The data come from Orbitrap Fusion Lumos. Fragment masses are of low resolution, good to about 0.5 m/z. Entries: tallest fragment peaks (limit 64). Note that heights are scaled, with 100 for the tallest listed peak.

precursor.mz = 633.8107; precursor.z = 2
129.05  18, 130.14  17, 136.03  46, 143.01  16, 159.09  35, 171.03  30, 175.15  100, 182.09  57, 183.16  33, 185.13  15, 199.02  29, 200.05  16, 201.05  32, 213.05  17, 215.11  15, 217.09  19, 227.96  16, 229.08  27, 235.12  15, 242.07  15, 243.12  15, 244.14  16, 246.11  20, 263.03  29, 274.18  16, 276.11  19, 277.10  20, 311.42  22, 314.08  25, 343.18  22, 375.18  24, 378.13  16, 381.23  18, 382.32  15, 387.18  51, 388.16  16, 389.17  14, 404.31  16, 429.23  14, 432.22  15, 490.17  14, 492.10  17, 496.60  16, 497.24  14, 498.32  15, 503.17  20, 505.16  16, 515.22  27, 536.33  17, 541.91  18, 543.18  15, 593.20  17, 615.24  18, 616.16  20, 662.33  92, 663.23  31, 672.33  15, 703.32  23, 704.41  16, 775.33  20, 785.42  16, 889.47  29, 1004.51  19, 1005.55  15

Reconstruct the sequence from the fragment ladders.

Neutral precursor mass: 1265.607 Da, from m/z 633.8107 at charge 2+.

Beginning at water plus a proton (19.018), read the y ions from the C-terminus:
y1 175.15: +156.13 = R
y2 274.18: +99.03 = V
y3 387.18: +113.00 = L/I
y4 515.22: +128.04 = K/Q
y5 662.33: +147.11 = F
y6 775.33: +113.00 = L/I
y7 889.47: +114.14 = N
y8 1004.51: +115.04 = D
MH+ minus the last y ion: 262.10 = a mass that would fit D + F, or D + M(+15.99), or M + M, or V + Y

b series, N-terminal end first, starting from the mass of a proton (1.007):
b2 263.03: +262.02 = a mass that would fit D + F, or D + M(+15.99), or M + M, or V + Y
b3 378.13: +115.10 = D
b4 492.10: +113.97 = N

From these steps alone: [262.02 Da]DNLF(K/Q)LVR. Any L could be I.

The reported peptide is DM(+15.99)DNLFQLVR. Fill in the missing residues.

262.02: DM(+15.99), 262.062 by calculation
The whole peptide comes to 1265.607 Da, against 1265.607 measured.

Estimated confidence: firm
Peak annotations: y1 175.15; b2 263.03; y2 274.18; b3 378.13; y3 387.18; y3 isotope 388.16; b4 492.10; y4-H2O 497.24; y4 515.22; y5 662.33; y5 isotope 663.23; y6 775.33; y7 889.47; y8 1004.51; y8 isotope 1005.55